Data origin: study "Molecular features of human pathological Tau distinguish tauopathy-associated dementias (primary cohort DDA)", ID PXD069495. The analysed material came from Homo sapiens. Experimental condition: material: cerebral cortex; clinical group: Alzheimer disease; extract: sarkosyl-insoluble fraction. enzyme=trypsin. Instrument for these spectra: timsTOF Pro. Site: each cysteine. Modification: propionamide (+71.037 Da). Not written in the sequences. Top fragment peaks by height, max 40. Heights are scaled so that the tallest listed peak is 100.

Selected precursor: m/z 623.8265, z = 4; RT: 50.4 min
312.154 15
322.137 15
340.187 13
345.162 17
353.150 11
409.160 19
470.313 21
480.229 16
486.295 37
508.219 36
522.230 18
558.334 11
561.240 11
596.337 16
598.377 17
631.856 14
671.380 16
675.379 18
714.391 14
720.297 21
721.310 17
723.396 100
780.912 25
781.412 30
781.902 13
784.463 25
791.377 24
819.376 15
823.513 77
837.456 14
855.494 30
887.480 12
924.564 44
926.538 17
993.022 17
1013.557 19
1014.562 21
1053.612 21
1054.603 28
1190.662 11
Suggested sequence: VCAYPDVIDPSAHETPKQPVVR [very high]
Mods: only the fixed ones
Precursor error: +9.6 ppm
Share of listed intensity explained: 60%
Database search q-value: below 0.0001
Protein's organism: Homo sapiens
Observed mass: 2491.277 Da
Residues the ladder does not order: V1-A3, P5-D6, P10-A12, P16-K17, P19-R22
Fragment annotation: 723.396 y13++; 823.513 y7+; 924.564 y8+; 508.219 b4+; 781.412 y14++ iso1; 780.912 y14++; 791.377 a7+; 470.313 y4+; 720.297 b6+; 1053.612 y9+; 522.230 internal PSAHE; 345.162 b3+; 598.377 y5+; 993.022 y18++; 480.229 a4+; 312.154 internal PDV; 819.376 b7+; 714.391 y13-H2O++; 837.456 y15++; 1190.662 y10+